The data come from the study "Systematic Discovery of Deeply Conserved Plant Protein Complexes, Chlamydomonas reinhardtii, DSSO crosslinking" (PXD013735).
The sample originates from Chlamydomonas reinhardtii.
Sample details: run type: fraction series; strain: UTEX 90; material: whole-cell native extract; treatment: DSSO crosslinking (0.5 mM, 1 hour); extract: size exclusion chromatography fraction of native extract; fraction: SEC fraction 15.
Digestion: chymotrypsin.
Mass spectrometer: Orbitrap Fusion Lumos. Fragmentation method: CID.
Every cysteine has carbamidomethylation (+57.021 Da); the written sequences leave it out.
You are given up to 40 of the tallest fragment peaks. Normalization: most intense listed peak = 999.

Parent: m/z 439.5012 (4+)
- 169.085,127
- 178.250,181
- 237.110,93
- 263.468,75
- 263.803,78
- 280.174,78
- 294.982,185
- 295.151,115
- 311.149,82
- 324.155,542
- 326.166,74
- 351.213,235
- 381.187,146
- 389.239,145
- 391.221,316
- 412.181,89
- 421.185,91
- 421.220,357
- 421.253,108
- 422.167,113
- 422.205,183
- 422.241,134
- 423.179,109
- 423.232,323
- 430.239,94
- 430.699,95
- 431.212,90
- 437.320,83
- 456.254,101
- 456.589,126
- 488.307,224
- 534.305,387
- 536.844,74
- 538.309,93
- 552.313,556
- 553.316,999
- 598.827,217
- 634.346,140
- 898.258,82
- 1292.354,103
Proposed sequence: RVPGGMKVIEEAVEKL
How sure: 0.90
Not ruled out: none
Mods: none; Elemental formula: C77H135N21O23S; Monoisotopic mass: 1753.9760 Da; Precursor error: -0.2 ppm; Matched intensity: 25%; Bonds covered: 5 of 15; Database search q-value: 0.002; Peptide ends: one end was not made by the enzyme
Labelled peaks: y3 389.239 | y4 488.307 | y5++ 280.174 | y11+++ 430.239 | b10++ 534.305 | b11++ 598.827 | b12++ 634.346 | b12+++ 423.232 | b13+++ 456.254 | b13+++ M+1 456.589